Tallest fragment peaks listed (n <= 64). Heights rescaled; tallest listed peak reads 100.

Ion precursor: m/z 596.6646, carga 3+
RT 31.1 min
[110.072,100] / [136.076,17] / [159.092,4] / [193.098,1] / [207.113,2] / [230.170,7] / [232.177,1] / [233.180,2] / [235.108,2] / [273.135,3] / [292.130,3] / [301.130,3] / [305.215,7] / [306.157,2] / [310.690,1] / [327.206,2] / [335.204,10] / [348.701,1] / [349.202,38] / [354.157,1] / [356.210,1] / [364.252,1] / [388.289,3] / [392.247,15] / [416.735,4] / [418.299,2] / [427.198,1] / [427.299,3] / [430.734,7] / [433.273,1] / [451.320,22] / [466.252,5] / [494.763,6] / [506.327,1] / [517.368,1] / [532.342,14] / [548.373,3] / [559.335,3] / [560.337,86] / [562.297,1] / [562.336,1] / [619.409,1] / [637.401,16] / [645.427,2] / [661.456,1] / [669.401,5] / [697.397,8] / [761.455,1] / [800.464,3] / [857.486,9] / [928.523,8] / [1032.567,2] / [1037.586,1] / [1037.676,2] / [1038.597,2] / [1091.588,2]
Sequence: (+304.21)-SPAHYAGYWK(+304.21)
Reliability: confident, 99%
Theoretical neutral mass: 1786.9652 Da
Bonds covered: 8 of 9
Protein: Enoyl-CoA delta isomerase 1, mitochondrial (ECI1, P42126)
Residues: 117-126
Taxon: Homo sapiens
Residues whose order the peaks leave open: P2-A3
Assignments:
110.072	imm. H
560.337	b3
349.202	b4^2+
451.320	y1
136.076	imm. Y
637.401	y2
392.247	b1
532.342	a3
857.486	y4
697.397	b4
928.523	y5
430.734	b5^2+
305.215	whole tag
494.763	b7^2+
466.252	b6^2+
669.401	a4
159.092	imm. W
292.130	int(YAG)
800.464	y3
301.130	int(HY)
273.135	int(HY-CO)
207.113	int(YA-CO)
1091.588	y6
235.108	int(YA)
306.157	int(PAH)
364.252	a1
310.690	y2-NH3^2+

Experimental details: Sample from Homo sapiens. Cells heated 3 min at 8 temperatures (41–63 °C), freeze-thaw lysis, soluble fraction digested with Lys-C/trypsin, TMTpro 16-plex labeled (two cell lines per set), HiRIEF fractionation (pI 3-10), nanoLC C18 on Q Exactive HF, DDA top5 HCD. Protease: trypsin. Mass spectrometer: Q Exactive HF. Fragmentation method: HCD.